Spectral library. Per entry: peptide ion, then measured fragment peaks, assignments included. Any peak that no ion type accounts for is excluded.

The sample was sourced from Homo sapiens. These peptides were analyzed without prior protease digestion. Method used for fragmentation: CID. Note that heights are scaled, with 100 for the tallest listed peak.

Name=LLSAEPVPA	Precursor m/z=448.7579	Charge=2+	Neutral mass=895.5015
No., mass/charge, rel. int., annotation
1, 710.4086, 100, b7+
2, 187.1077, 56, y2+
3, 514.2872, 8, b5+
4, 692.3983, 7, b7-H2O+
5, 383.2286, 7, y4+
6, 670.3412, 4, y7+
7, 227.1753, 1, b2+
8, 169.0973, 1, y2-H2O+
9, 199.1808, 1, a2+
10, 512.2708, 1, y5+
END
Match confidence: 0.99

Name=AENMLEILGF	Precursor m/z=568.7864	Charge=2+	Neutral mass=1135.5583
No., mass/charge, rel. int., annotation
1, 688.2972, 100, b6+
2, 449.2758, 91, y4+
3, 578.3187, 75, y5+
4, 914.4651, 29, b8+
5, 542.2294, 24, b5-NH3+
6, 801.3815, 20, b7+
7, 336.1913, 17, y3+
8, 691.4027, 13, y6+
9, 223.1075, 13, y2+
10, 446.1710, 10, b4+
11, 971.4832, 7, b9+
12, 359.1742, 6, int(NML)
13, 541.2421, 5, b5-H2O+
14, 671.2709, 4, b6-NH3+
END
Match confidence: 0.99

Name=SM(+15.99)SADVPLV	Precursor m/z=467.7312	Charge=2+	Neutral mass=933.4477
No., mass/charge, rel. int., annotation
1, 607.2393, 100, b6+
2, 328.2227, 82, y3+
3, 817.3760, 36, b8+
4, 589.2288, 12, b6-H2O+
5, 508.1707, 9, b5+
6, 704.2921, 9, b7+
7, 427.2914, 8, y4+
8, 211.1440, 4, int(PL)
9, 231.1704, 3, y2+
10, 799.3624, 2, b8-H2O+
11, 183.1490, 2, int(PL-CO)
12, 542.3177, 1, y5+
13, 490.1611, 1, b5-H2O+
END
Match confidence: 0.99